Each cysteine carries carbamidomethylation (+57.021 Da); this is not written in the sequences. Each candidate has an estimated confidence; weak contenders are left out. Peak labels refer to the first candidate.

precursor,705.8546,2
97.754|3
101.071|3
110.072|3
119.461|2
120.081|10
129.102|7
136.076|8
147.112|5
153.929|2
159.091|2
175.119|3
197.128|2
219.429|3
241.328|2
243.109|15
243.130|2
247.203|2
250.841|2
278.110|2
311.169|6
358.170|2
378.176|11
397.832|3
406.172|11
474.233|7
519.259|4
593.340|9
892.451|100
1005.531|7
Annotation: 101.071 a2, 120.081 imm. F, 136.076 imm. Y, 175.119 y1, 243.109 b3, 378.176 a4, 406.172 b4, 519.259 b5, 593.340 y5, 892.451 y8, 1005.531 y9
Peptide candidates:
1. GANYIPSDAFLSR | high
Mods: none
Calculated monoisotopic mass: 1409.6939 Da
Error: +0.5 ppm
Explained intensity: 76%
Backbone bonds with an ion: 5 of 12
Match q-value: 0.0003
Stretches of unproven order: G1-N3, P6-D8, A9-S12

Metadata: This sample is of Flavobacterium johnsoniae origin. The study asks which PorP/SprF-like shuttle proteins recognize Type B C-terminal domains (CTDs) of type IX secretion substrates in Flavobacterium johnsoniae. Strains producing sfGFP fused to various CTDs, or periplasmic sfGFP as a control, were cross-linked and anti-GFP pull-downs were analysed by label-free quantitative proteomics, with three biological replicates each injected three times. Experimental condition: strain: CJ1827 (streptomycin-resistant derivative of ATCC 17061); material: cell lysate; medium: Casitone Yeast Extract (CYE); extract: anti-GFP co-immunoprecipitation after DSSO cross-linking. Proteins were proteolysed with trypsin. Acquisition was done on Q Exactive Plus. Charge deconvolution was applied to those fragments whose charge was readable.